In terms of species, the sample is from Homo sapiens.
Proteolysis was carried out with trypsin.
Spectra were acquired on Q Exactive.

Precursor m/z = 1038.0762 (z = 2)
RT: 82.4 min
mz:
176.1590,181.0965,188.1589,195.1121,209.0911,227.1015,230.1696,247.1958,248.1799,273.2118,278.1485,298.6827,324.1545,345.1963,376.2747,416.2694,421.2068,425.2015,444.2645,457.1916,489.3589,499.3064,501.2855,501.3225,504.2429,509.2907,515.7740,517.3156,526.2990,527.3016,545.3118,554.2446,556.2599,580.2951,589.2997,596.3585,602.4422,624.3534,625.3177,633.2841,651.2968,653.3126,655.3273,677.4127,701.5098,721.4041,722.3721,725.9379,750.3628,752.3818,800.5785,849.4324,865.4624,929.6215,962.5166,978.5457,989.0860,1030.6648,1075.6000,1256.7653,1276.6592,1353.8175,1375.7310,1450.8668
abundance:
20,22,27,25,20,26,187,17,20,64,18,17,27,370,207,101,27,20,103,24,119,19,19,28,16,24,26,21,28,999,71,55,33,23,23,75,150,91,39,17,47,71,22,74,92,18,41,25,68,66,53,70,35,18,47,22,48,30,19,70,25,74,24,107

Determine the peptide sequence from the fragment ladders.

The 2+ precursor ion, m/z 1038.0762, has neutral mass 2074.138 Da.

In the y series, reading runs from the C-terminus and begins at water plus a proton (19.018):
y1 376.2747: +357.2569 = K(+229.16)
y2 489.3589: +113.0842 = L/I
y3 602.4422: +113.0833 = L/I
y4 701.5098: +99.0676 = V
y5 800.5785: +99.0687 = V
y6 929.6215: +129.0430 = E
y7 1030.6648: +101.0433 = T
y9 1256.7653: +226.1005 = a gap, perhaps E + P
y10 1353.8175: +97.0522 = P
y11 1450.8668: +97.0493 = P
Mass difference, last y ion to MH+: 624.28 = residues left unassigned

The b-ion series, read from the N-terminus, with a start of 1.007 (one proton):
b1 345.1963: +344.1890 = D with the terminal +229.16
b2 444.2645: +99.0682 = V

Between the cleavages of b 444.2645 and y 1450.8668, by the precursor mass: 181.02 = T(+79.97)

Sequence with mass gaps: [TMT6plex]-DVT[Phospho]PP[gap 226.1005]TEVVLLK[TMT6plex]. Any L could be I.

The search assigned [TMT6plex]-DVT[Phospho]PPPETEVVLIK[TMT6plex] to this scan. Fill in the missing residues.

Gap 226.1005 -> PE (226.095)
Its calculated mass is 2074.137 Da, and the precursor gives 2074.138.

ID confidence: 99%
Interpreted peaks:
* 376.2747 = y1 +K[TMT6plex]
* 489.3589 = y2 +I
* 602.4422 = y3 +L
* 701.5098 = y4 +V
* 800.5785 = y5 +V
* 929.6215 = y6 +E
* 1030.6648 = y7 +T
* 1256.7653 = y9 +PE
* 1353.8175 = y10 +P
* 677.4127 = y10^2+
* 1450.8668 = y11 +P
* 725.9379 = y11^2+
* 345.1963 = b1 +[TMT6plex]-D
* 444.2645 = b2 +V
* 527.3016 = b3-H3PO4
* 624.3534 = b4-H3PO4
* 721.4041 = b5-H3PO4
* 1276.6592 = b10-H3PO4
* 1375.7310 = b11-H3PO4
* 416.2694 = a2
* 989.0860 = prec-H3PO4^2+
* 195.1121 = int. PP
* 209.0911 = int. PE-H2O
* 227.1015 = int. PE
* 324.1545 = int. PPE
* 421.2068 = int. PPPE
* 425.2015 = int. PPET
* 457.1916 = int. PETE
* 554.2446 = int. PPETE
* 556.2599 = int. PETEV
* 651.2968 = int. PPPETE
* 653.3126 = int. PPETEV
* 655.3273 = int. PETEVV
* 230.1696 = tag ion